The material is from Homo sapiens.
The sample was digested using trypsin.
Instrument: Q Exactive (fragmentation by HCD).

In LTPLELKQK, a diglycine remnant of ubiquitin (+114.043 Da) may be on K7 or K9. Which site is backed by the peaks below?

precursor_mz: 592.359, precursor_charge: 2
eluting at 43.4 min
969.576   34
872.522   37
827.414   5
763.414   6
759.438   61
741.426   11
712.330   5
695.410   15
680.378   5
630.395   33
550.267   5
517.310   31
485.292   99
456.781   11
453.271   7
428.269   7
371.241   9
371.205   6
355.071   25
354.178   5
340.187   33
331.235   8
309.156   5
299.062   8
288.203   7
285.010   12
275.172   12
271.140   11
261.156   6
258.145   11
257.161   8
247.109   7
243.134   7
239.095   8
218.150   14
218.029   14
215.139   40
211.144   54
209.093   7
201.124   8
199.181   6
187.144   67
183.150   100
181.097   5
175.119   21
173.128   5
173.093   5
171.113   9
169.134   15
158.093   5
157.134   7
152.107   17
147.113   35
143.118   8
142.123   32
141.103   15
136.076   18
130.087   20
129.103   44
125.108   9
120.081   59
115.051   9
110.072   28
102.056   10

The site is K7, and the peptide is written LTPLELK(+114.04)QK. Take y(1)+ at 147.113 and y(2)+ at 275.172: this evidence fits K7 and not K9.

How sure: high, 99%
What each peak is:
ion	m/z
y(1)+	147.113
y(2)+	275.172
y(3)+	517.310
y(4)+	630.395
y(5)+	759.438
y(6)+	872.522
y(7)+	969.576
y(7)++	485.292
b(2)+	215.139
y(1)-H2O+	129.103
y(1)-NH3+	130.087
y(2)-H2O+	257.161
y(2)-NH3+	258.145
y(5)-H2O+	741.426
a(2)+	187.144
internal PLE	340.187
internal PLEL	453.271
internal PLELK(+114.04)	695.410
immonium E	102.056